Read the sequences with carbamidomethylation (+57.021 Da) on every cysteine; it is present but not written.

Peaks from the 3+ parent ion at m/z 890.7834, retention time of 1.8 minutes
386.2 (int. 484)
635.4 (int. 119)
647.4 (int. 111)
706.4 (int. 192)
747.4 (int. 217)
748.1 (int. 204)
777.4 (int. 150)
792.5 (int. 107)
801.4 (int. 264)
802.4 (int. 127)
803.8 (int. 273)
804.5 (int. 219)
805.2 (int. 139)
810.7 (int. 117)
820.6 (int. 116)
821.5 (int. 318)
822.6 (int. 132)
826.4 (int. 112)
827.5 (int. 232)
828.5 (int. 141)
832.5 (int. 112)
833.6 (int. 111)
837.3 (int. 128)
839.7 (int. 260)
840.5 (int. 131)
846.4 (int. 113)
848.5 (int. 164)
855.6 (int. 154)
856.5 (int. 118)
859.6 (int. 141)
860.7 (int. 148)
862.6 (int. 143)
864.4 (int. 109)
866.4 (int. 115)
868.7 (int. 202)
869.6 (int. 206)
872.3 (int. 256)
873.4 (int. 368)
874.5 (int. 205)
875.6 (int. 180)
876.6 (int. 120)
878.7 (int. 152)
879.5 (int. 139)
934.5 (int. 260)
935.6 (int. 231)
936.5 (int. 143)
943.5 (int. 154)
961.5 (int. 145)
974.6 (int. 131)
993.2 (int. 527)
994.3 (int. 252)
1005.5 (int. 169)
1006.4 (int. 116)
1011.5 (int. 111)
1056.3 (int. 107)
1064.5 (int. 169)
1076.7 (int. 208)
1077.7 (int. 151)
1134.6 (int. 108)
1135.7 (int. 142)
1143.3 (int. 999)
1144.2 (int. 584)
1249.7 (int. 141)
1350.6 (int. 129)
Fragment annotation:
ion	m/z
y4	386.2
y6 +NM[Oxidation]	647.4
y9 +GCE	993.2
y10 +A	1064.5
y20(2+)	1056.3
b7	801.4
b9 +PI	1011.5
b14(2+)	747.4
b16(2+) +LA	839.7
b21(2+)	1143.3
y16-H2O(2+)	821.5
b7+i	802.4
y9+i	994.3
Proposed sequence: M[Oxidation]VAELQLPINVIGVLAGCENM[Oxidation]PGGR 30%

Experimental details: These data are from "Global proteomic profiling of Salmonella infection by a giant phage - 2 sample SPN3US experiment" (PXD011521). Enzyme: trypsin. Which instrument? LTQ Orbitrap Velos. Low-resolution MS/MS; allow 0.5 m/z on fragment masses.